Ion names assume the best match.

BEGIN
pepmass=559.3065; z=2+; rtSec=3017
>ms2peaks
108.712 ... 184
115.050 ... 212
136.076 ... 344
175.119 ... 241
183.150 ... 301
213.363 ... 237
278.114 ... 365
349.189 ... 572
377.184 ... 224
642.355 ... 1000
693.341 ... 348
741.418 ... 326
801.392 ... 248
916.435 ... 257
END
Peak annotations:
y1 +R	175.12
y6	642.36
y7 +V	741.42
b3 +YGG	278.11
b4 +V	377.18
GG internal	115.05
Y immonium	136.08
Sequence: YGGVVPEVAAR, 90%
PTMs: none
Matched intensity: 56%
Measured neutral mass: 1116.598 Da
Residues the ladder does not order: Y1-G3, P6-A10

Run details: The specimen is from Microbacterium sp. Recorded for this sample: strain: Viu2A. The peptides result from digestion with trypsin. The instrument in this experiment was Q Exactive HF.